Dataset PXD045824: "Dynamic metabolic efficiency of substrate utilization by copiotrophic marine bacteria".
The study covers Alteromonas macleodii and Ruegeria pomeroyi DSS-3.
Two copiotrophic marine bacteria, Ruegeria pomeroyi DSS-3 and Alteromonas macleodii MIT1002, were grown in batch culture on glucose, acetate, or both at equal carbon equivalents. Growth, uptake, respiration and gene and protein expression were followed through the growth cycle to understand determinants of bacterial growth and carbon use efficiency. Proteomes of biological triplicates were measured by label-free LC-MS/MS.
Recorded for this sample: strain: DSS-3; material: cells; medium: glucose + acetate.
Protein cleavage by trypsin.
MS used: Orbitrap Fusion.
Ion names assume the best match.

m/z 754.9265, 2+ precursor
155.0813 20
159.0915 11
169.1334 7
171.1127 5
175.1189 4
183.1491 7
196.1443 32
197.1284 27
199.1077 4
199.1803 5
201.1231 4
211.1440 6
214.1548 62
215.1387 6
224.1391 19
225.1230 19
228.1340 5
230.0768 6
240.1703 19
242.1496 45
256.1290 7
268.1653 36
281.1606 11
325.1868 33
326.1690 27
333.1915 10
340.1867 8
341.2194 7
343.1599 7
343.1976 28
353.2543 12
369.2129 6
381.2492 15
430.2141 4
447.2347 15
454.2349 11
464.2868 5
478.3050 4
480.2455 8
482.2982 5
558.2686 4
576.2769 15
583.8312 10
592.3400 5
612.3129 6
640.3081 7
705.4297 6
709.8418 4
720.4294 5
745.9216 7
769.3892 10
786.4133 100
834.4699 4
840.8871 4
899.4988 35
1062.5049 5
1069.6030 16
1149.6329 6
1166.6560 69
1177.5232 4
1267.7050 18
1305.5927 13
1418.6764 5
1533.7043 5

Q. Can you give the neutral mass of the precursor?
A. 1507.838 Da, i.e. (m/z − 1.00728) × 2.

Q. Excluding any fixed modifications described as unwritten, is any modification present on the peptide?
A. Modifications to report: none.

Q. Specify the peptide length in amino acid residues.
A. 13 residues long.

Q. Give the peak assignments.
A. {"333.1915": "y2", "447.2347": "y3", "576.2769": "y4", "786.4133": "y6", "899.4988": "y7", "1069.6030": "y9", "1166.6560": "y10", "583.8312": "y10 2+", "1267.7050": "y11", "242.1496": "b2", "343.1976": "b3", "558.2686": "y4-H2O", "769.3892": "y6-NH3", "1149.6329": "y10-NH3", "224.1391": "b2-H2O", "225.1230": "b2-NH3", "325.1868": "b3-H2O", "326.1690": "b3-NH3", "480.2455": "b5-NH3", "592.3400": "b6-H2O", "705.4297": "b7-H2O", "214.1548": "a2", "745.9216": "prec-H2O 2+", "155.0813": "PG internal", "171.1127": "GI internal", "183.1491": "LP-CO internal", "197.1284": "IT-H2O internal", "199.1077": "TP internal", "211.1440": "LP internal", "215.1387": "IT internal", "256.1290": "TPG internal", "268.1653": "PGI internal", "340.1867": "PIE internal", "369.2129": "ITPG internal", "381.2492": "PGIL internal", "478.3050": "PGILP internal", "640.3081": "PIENW internal", "159.0915": "W immonium"}

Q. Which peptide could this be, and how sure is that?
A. QITPGILPIENWK
Conf.: 0.99